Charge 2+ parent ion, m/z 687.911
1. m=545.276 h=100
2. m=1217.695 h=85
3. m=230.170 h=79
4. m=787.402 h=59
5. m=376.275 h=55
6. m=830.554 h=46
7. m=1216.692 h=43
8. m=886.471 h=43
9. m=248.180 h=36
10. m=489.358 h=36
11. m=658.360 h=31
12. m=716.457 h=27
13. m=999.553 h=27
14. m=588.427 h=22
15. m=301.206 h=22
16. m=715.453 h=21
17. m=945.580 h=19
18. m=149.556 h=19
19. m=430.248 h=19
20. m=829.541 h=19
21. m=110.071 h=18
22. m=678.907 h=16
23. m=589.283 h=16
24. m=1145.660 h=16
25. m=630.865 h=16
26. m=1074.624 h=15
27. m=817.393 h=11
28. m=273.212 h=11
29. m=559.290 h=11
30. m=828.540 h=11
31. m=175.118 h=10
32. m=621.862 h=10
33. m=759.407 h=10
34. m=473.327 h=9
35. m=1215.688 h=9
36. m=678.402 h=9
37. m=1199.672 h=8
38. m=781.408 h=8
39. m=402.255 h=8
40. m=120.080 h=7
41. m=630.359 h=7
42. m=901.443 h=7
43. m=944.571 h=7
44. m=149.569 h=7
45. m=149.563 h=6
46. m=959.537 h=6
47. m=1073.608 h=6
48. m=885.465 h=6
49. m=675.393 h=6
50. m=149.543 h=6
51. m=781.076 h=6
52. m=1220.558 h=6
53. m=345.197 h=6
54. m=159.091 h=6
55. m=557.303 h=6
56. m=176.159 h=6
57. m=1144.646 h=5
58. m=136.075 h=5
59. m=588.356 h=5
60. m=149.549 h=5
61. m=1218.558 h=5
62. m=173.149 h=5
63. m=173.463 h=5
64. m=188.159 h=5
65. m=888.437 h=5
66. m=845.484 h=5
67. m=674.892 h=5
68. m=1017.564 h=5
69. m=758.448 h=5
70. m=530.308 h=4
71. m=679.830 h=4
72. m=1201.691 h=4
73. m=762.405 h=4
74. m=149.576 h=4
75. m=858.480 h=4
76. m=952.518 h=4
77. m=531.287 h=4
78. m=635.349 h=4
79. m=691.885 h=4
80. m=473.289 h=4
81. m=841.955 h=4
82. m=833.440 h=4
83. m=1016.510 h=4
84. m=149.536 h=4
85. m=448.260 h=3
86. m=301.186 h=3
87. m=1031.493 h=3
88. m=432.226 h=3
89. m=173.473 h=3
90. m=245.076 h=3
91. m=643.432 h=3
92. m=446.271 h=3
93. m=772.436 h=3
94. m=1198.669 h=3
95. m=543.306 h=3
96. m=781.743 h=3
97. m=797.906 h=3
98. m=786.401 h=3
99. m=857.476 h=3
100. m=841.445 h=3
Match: (tmt)-AEDLEVIK(tmt) (0.99)
Mods: a TMT 6/10/11-plex tag on the N-terminus and a TMT 6/10/11-plex tag on K8 | Molecular formula: C56[13C]8H109N11[15N]2O19 | Calculated monoisotopic mass: 1373.8172 Da | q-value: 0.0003 | Species: Chaetomium thermophilum | Neutral mass: 1373.807 Da
Peak assignments: y1 at 376.28, y2 at 489.36, y3 at 588.43, y5 at 830.55, y6 at 945.58, y6++ at 473.29, y7 at 1074.62, b1 at 301.21, b2 at 430.25, b3 at 545.28, b4 at 658.36, b5 at 787.40, b6 at 886.47, b7 at 999.55, a1 at 273.21, a2 at 402.26, a5 at 759.41, a6 at 858.48, parent-H2O++ at 678.91, int. ED at 245.08, tag ion at 230.17

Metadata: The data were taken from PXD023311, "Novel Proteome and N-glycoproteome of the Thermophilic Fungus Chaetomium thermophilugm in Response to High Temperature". Derived from Thermochaetoides thermophila. Recorded for this sample: strain: CGMCC 3.17990; material: mycelium; medium: CCM medium; time: 3 days growth; temperature: 30, 50 and 55 °C mixed in one TMT set; fraction: 6. Protease: trypsin. Instrument used: Q Exactive Plus. Fragmentation used: HCD.